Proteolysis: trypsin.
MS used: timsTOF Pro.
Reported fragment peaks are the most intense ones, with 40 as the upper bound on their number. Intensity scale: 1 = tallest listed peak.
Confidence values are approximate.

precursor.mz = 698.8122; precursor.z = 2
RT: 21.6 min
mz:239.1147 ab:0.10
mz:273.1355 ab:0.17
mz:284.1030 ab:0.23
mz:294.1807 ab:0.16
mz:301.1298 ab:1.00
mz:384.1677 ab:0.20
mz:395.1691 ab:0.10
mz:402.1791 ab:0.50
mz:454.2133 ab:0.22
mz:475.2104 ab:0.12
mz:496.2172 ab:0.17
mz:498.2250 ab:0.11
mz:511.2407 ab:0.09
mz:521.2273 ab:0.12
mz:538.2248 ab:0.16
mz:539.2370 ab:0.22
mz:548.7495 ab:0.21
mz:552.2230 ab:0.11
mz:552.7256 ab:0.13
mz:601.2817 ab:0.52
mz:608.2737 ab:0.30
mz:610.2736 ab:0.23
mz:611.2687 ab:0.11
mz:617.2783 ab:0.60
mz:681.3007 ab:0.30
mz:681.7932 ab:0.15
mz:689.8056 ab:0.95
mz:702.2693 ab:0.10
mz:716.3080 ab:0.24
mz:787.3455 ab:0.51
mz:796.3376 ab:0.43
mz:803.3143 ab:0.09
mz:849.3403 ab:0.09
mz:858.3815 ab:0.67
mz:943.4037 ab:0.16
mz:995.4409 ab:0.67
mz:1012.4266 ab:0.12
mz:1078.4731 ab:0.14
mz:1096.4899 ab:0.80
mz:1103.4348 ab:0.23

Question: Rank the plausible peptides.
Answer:
1. YHTHAADFC(cam)FK (prob. 99%)

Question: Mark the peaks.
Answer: 301.1298: b2 | 689.8056: precursor-H2O²⁺ | 1096.4899: y9 | 995.4409: y8 | 858.3815: y7 | 617.2783: y10²⁺ | 601.2817: y4 | 787.3455: y6 | 402.1791: b3 | 796.3376: b7 | 608.2737: y10-H2O²⁺ | 716.3080: y5 | 610.2736: b5 | 1103.4348: b9 | 539.2370: b4 | 454.2133: y3 | 548.7495: y9²⁺ | 384.1677: b3-H2O | 273.1355: a2 | 294.1807: y2 | 943.4037: b8 | 1078.4731: y9-H2O | 552.7256: b9²⁺ isotope | 521.2273: b4-H2O | 552.2230: b9²⁺ | 498.2250: y8²⁺ | 239.1147: int HT | 395.1691: int HAAD | 511.2407: a4

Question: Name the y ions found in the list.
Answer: y2, y3, y4, y5, y6, y7, y8, y9 and y10.